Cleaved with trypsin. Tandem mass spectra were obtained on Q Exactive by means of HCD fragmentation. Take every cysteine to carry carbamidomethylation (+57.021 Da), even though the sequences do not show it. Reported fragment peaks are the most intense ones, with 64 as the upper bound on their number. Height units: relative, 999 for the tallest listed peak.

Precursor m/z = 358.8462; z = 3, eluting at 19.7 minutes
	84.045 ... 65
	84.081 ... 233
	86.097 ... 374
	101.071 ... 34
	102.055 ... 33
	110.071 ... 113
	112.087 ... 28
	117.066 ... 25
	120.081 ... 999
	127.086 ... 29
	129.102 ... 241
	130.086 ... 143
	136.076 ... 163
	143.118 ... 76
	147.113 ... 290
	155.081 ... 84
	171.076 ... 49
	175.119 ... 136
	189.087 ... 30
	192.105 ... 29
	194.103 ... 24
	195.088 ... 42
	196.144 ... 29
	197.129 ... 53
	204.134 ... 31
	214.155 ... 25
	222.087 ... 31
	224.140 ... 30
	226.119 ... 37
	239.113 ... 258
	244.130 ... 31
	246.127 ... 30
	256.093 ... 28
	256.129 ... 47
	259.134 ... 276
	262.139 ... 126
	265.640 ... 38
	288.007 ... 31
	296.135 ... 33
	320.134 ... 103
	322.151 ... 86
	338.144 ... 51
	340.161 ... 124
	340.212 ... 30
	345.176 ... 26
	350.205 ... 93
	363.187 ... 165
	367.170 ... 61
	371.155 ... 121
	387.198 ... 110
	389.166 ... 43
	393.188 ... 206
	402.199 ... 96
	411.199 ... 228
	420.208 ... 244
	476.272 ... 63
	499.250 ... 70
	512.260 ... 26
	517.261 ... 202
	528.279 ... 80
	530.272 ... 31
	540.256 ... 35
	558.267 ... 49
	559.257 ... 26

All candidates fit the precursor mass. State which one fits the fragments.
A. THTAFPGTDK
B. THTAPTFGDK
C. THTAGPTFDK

Choose A, THTAFPGTDK. Per candidate, the matched b and y ions number 10 for A, 5 for B and 5 for C.

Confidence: firm
Explained peaks: 147.11 is y1, 262.14 is y2, 363.19 is y3, 420.21 is y4, 517.26 is y5, 259.13 is y5++, 239.11 is b2, 340.16 is b3, 411.20 is b4, 558.27 is b5, 129.10 is y1-H2O, 130.09 is y1-NH3, 244.13 is y2-H2O, 345.18 is y3-H2O, 402.20 is y4-H2O, 499.25 is y5-H2O, 322.15 is b3-H2O, 393.19 is b4-H2O, 540.26 is b5-H2O, 530.27 is a5, 127.09 is internal PG-CO, 155.08 is internal PG, 256.13 is internal PGT, 371.16 is internal PGTD, 84.08 is imm. K-NH3, 110.07 is imm. H, 120.08 is imm. F